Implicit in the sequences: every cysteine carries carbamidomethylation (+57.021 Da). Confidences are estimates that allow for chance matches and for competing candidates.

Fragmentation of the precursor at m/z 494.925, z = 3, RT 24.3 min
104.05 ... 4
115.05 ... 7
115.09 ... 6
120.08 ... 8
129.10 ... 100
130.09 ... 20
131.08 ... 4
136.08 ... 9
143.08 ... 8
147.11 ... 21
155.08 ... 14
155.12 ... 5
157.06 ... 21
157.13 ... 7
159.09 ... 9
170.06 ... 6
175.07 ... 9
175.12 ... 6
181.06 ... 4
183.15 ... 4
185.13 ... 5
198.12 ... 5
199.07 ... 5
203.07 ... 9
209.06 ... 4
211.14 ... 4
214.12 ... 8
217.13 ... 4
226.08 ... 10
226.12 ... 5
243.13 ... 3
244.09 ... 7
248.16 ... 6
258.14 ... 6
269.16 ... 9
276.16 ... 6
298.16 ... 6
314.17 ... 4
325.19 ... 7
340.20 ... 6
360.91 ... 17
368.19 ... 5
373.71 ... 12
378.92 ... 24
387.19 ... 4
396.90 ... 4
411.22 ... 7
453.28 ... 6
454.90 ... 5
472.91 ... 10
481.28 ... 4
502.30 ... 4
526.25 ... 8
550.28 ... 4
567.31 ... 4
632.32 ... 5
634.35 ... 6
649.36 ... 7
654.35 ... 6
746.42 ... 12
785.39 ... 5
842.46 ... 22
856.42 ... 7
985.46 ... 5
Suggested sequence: [Carbamyl]-KAAALEAMKDYTK
Probability correct: 99%
Close rivals: none
Modifications: carbamylation on the N-terminus
Elemental formula: C64H107N17O21S
Bond coverage: 7 of 12
Taxon: Homo sapiens
Measured neutral mass: 1481.753 Da
Order taken from the database: K1-E6
Marked peaks:
m/z 129.10: y1-H2O+
m/z 147.11: y1+
m/z 130.09: y1-NH3+
m/z 136.08: immonium Y
m/z 526.25: y4+
m/z 856.42: y7+
m/z 411.22: y3+
m/z 654.35: y5+
m/z 248.16: y2+
m/z 785.39: y6+
m/z 368.19: b4-NH3+
m/z 226.12: b2-NH3+
m/z 481.28: b5-NH3+
m/z 104.05: immonium M
m/z 314.17: b6++

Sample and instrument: The sample under study is from Homo sapiens. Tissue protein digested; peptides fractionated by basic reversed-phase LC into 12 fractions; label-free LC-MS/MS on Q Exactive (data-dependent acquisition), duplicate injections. The sample: material: lung tissue; clinical group: lung squamous cell carcinoma tumor; method: label-free LC-MS/MS, Q Exactive, basic reversed-phase fractionation; fraction: bRPLC fraction 10. Digestion was done with trypsin. Fragmentation technique: HCD.